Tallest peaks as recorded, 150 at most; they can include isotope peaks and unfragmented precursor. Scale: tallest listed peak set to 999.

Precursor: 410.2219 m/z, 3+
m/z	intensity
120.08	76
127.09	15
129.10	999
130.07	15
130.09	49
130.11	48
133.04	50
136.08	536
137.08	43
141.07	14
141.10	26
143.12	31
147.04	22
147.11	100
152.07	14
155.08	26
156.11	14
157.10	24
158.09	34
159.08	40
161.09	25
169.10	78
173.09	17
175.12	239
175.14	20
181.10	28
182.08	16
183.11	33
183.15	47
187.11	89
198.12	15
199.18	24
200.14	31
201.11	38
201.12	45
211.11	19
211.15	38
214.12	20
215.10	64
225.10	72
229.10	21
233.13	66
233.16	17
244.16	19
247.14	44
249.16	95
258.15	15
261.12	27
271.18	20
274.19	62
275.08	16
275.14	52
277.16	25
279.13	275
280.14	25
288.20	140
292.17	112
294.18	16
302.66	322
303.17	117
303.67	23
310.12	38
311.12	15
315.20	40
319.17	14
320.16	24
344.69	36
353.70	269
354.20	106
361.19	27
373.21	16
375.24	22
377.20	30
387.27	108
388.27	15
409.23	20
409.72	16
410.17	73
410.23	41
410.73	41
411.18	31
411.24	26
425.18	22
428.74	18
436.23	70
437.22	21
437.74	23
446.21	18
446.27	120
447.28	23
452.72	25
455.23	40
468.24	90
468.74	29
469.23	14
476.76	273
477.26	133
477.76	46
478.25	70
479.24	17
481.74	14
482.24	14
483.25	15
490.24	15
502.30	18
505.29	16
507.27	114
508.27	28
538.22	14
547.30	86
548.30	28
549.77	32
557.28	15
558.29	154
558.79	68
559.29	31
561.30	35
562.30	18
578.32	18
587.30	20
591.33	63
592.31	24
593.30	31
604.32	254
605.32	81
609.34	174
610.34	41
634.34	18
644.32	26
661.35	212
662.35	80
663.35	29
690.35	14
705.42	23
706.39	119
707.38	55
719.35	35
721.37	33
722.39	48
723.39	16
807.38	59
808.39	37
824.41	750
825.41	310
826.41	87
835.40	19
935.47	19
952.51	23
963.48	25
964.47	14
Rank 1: LYKYNC[Carbamidomethyl]VIR (prob. 99%)
PTMs: carbamidomethylation on C6
Elemental formula: C56H89N15O14S
Explained intensity: 37%
Bond coverage: 8 of 8
Protein match: Cystatin fetuin-B-type domain-containing protein (A0A8P4G3X5)
Protein positions: 130-138
Observed mass: 1227.644 Da
Fragment assignments: 133.04: C(cam) immonium, 136.08: Y immonium, 137.08: Y immonium+i, 158.09: y1-NH3, 175.12: y1, 249.16: a2, 271.18: y2-NH3, 277.16: b2, 288.20: y2, 387.27: y3, 388.27: y3+i, 455.23: internal YKY, 468.24: y7-NH3²⁺, 468.74: y7-NH3²⁺+i, 476.76: y7²⁺, 477.26: y7²⁺+i, 477.76: y7²⁺+2i, 547.30: y4, 548.30: y4+i, 549.77: y8-NH3²⁺, 558.29: y8²⁺, 558.79: y8²⁺+i, 559.29: y8²⁺+2i, 644.32: y5-NH3, 661.35: y5, 662.35: y5+i, 663.35: y5+2i, 807.38: y6-NH3, 824.41: y6, 825.41: y6+i, 935.47: y7-NH3

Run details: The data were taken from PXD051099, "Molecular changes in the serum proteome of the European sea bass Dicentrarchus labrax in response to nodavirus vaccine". Source organism: Dicentrarchus labrax. Sample conditions: material: blood serum. Proteolysis: trypsin. Spectra were acquired on Orbitrap Exploris 480.